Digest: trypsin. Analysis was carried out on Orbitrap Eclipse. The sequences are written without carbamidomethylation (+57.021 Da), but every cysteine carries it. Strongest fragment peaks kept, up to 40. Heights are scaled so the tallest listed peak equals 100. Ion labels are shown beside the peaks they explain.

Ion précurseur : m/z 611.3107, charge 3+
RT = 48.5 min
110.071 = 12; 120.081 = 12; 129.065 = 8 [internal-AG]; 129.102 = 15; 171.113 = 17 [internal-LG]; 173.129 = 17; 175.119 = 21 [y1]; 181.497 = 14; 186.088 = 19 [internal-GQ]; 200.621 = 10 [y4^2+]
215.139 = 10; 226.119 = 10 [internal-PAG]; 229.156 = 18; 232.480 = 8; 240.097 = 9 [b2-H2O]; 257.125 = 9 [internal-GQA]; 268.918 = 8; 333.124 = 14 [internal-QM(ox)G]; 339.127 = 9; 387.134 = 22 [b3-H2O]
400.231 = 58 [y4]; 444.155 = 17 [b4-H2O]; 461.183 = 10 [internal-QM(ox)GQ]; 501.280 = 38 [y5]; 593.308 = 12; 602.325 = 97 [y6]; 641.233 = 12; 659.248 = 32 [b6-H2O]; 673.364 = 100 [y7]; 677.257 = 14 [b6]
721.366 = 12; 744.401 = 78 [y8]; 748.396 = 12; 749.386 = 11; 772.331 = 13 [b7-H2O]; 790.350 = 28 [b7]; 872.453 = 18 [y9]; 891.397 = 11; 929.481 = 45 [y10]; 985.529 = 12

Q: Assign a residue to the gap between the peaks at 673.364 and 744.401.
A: It works out to 71.037, which fits alanine (A) (residue mass 71.037).

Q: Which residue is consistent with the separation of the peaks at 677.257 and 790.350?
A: Observed 113.093, residue mass 113.084, matched to leucine or isoleucine (L/I).

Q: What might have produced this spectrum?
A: EQM(ox)GQSLLGQAATTPAGR [90%]

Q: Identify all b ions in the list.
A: b6 and b7.

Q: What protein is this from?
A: Eukaryotic translation initiation factor 3 subunit E (TGME49_273520, A0A125YQR2), residues 52 to 69.

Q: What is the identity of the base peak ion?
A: Peak at m/z 673.364, assigned y7: the last 7 residues (ATTPAGR), charge 1+.